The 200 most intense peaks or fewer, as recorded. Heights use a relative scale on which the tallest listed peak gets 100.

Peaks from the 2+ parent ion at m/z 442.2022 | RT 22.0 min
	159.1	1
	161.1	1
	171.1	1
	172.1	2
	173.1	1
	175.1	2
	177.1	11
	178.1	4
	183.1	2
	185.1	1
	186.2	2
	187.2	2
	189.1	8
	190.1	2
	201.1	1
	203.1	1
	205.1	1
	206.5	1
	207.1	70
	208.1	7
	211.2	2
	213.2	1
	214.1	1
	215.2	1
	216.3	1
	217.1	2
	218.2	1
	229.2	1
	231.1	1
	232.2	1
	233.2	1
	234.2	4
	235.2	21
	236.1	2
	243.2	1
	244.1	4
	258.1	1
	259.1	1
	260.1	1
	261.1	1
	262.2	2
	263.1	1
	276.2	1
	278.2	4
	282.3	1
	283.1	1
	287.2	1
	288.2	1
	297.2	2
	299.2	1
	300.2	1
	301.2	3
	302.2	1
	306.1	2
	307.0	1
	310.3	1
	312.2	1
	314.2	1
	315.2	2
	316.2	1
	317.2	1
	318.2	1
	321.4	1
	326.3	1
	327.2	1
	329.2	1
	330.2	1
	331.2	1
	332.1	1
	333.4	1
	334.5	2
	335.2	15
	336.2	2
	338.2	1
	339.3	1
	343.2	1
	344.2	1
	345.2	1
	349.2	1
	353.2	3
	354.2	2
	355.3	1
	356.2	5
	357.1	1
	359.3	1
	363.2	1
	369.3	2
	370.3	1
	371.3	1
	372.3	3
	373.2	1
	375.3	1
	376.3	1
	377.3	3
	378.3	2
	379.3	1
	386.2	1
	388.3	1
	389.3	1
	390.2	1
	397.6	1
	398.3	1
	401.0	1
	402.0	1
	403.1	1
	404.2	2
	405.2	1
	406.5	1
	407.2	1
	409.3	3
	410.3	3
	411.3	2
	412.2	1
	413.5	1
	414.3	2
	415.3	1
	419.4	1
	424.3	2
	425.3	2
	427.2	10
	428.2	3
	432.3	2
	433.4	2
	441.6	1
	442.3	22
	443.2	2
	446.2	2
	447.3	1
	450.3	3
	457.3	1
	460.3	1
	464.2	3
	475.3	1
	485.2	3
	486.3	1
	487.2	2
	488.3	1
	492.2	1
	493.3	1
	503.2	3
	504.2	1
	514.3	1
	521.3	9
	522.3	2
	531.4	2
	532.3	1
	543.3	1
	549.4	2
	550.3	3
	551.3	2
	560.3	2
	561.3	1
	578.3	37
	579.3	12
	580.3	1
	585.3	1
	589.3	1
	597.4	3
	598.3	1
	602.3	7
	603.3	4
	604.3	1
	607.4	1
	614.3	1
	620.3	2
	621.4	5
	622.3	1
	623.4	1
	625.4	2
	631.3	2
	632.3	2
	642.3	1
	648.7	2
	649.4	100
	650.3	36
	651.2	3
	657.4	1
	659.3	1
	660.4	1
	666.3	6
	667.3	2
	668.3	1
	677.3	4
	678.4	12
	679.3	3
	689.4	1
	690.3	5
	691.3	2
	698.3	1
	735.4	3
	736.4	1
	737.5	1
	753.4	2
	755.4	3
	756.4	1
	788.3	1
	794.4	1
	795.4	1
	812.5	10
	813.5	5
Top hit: AYAGGEGMK, 99%
PTMs: none | Chemical formula: C37H58N10O13S | Calculated mass: 882.3906 Da | Error: -0.8 ppm | Intensity explained: 48% | Backbone bonds with an ion: 6 of 8 | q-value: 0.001 | Neutral mass: 882.390 Da | Specificity: one end was not made by the enzyme
Fragment matches: 207.1 a2; 217.1 b2-H2O; 235.2 b2; 335.2 y3; 464.2 y4; 503.2 y5-H2O; 504.2 y5-H2O 13C; 521.3 y5; 522.3 y5 13C; 578.3 y6; 579.3 y6 13C; 631.3 y7-H2O; 649.4 y7; 650.3 y7 13C; 812.5 y8; 813.5 y8 13C

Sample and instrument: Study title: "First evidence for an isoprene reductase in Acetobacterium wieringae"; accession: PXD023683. Proteins were digested with trypsin. Spectra were recorded on Orbitrap Fusion Lumos using HCD fragmentation. Fragment masses are of low resolution, good to about 0.5 m/z.